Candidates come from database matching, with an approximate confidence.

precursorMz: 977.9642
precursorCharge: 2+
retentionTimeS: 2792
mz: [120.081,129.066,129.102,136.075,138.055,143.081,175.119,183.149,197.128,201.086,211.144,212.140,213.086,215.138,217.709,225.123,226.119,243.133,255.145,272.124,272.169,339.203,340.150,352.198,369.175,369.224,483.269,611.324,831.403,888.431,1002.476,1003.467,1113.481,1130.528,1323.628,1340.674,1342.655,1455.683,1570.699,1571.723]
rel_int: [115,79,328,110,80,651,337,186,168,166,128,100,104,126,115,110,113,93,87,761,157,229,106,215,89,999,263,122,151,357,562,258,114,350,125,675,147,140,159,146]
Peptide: AAEIDDPLQNGGYQNPPR, probability 99%
PTMs: none; Mass error: -2.2 ppm; Bond coverage: 14 of 17; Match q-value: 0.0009; Measured neutral mass: 1953.914 Da; Cleavage: one end was not made by the enzyme
Explained peaks: imm(Y) (136.075), b2 (143.081), y1 (175.119), internal-PL-CO (183.149), internal-AE (201.086), internal-PL (211.144), internal-DP (213.086), internal-EI-CO (215.138), internal-EI-H2O (225.123), internal-EI (243.133), y2-NH3 (255.145), b3 (272.124), y2 (272.169), internal-PLQ (339.203), y3-NH3 (352.198), y3 (369.224), y4 (483.269), y5 (611.324), y7 (831.403), y8 (888.431), y9 (1002.476), y10 (1130.528), y12-NH3 (1323.628), y12 (1340.674), y13 (1455.683), y14 (1570.699)

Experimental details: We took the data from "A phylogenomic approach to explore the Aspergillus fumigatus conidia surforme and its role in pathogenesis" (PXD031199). Trypsin shaving of 1e9 conidia for 5 min at 37 C, filtered, acidified, dried; nanoLC (C18, 90 min gradient) on Q Exactive HF, Top15 DDA, positive mode. Sample details: material: conidial surface peptides (trypsin shaving); medium: potato dextrose agar. The protease here was trypsin. MS used: Q Exactive HF.